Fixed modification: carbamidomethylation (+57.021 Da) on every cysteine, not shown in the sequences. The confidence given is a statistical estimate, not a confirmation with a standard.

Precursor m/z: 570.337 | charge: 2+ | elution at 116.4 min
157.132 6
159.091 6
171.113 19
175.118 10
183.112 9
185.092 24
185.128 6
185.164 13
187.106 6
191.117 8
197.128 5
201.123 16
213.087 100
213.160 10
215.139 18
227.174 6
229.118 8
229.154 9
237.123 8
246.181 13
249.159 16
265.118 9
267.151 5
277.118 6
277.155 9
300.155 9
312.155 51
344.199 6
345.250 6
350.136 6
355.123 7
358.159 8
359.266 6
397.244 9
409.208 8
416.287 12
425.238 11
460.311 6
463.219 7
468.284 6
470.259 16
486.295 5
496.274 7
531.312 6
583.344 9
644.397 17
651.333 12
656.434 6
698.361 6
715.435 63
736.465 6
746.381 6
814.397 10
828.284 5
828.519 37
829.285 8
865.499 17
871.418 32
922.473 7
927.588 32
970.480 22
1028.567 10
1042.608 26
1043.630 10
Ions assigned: y2 246.181, y3 345.250, y4 416.287, y5 531.312, y6 644.397, y7 715.435, y8 828.519, y9 927.588, y10 1042.608, b2 213.087, b3 312.155, b4 425.238, b5 496.274, y2-NH3 229.154, a2 185.092, a4 397.244, a5 468.284, LA-CO internal 157.132, AV internal 171.113, LA internal 185.128, VL-CO internal 185.164, LD-CO internal 201.123, VL internal 213.160, LD internal 229.118, ALD internal 300.155
Best hit: PDVLALDAVVK [99%]
PTMs: none
Calculated mass: 1138.6598 Da
Intensity explained: 59%
Backbone bonds with an ion: 9 of 10
Organism: Aquifex aeolicus
Neutral mass: 1138.659 Da

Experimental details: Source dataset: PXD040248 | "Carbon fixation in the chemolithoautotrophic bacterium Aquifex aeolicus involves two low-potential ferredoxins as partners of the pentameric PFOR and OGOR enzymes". The sample is from Aquifex aeolicus. The protease here was trypsin. Setup: Q Exactive, HCD.